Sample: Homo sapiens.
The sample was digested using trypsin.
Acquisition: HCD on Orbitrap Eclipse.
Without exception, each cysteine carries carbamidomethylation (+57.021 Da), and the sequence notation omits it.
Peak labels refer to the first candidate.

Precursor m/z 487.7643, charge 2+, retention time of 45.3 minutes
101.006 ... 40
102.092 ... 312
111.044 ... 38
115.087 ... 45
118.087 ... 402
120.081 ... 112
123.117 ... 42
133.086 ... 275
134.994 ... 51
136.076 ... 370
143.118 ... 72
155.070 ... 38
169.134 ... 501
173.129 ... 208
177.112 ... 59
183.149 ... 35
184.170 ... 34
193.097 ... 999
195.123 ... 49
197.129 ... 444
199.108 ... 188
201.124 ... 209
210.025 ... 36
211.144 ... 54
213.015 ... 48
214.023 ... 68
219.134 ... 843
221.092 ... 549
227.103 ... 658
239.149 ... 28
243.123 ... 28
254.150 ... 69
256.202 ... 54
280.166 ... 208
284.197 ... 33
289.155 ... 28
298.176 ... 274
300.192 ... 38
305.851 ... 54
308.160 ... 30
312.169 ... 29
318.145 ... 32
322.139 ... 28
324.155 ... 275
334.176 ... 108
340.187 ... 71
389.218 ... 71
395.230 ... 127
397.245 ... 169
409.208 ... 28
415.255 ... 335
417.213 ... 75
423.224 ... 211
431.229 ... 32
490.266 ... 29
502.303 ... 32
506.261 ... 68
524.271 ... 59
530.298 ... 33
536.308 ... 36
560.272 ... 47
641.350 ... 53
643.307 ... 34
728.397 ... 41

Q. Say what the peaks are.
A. 118.09 y_1, 219.13 y_2, 415.26 y_4, 641.35 y_6, 221.09 b_2, 334.18 b_3, 431.23 b_4, 560.27 b_5, 201.12 y_2-H2O, 300.19 y_3-H2O, 397.25 y_4-H2O, 193.10 a_2, 169.13 int PV-CO, 183.15 int LP-CO, 197.13 int PV, 199.11 int PE-CO, 211.14 int LP, 227.10 int PE, 280.17 int PVT-H2O, 298.18 int PVT, 324.16 int PEP, 340.19 int LPE, 423.22 int PEPV, 524.27 int PEPVT, 136.08 Imm-Y

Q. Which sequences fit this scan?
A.
1. GYLPEPVTV, probability 99%

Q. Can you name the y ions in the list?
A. y1, y2, y4 and y6.

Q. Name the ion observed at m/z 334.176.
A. m/z 334.176 represents b_3, namely the first 3 residues (GYL), charge 1+.